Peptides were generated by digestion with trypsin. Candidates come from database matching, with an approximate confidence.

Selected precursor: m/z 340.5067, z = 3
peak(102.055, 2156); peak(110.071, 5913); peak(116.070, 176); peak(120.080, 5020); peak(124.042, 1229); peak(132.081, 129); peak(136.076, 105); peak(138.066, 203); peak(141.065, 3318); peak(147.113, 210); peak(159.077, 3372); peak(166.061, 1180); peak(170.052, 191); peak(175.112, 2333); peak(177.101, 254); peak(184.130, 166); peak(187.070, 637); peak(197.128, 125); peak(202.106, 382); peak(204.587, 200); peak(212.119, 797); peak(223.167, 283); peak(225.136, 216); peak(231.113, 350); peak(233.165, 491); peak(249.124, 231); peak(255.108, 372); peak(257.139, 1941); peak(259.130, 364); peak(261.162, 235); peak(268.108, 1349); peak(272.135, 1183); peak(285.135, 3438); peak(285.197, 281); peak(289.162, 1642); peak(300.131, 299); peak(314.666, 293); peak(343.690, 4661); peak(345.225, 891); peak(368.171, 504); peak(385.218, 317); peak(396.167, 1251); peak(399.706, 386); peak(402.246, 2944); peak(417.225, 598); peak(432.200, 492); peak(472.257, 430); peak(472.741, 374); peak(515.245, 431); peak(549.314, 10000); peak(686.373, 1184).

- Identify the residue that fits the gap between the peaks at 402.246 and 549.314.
  Peak-to-peak difference 147.068; matches phenylalanine (F), residue mass 147.068.

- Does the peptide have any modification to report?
  The answer is no.

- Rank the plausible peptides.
  GEFHFLNR
Confidence in the match: very high, 99%

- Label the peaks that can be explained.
  y(2) at 289.162; y(3) at 402.246; y(4) at 549.314; y(5) at 686.373; y(5) 2+ at 343.690; y(6) 2+ at 417.225; b(2) at 187.070; y(2)-NH3 at 272.135; y(3)-NH3 at 385.218; y(7)-H2O 2+ at 472.741; a(2) at 159.077; int FL-CO at 233.165; int FH-CO at 257.139; int FL at 261.162; int FH at 285.135; int FHF at 432.200; E immonium at 102.055; H immonium at 110.071; F immonium at 120.080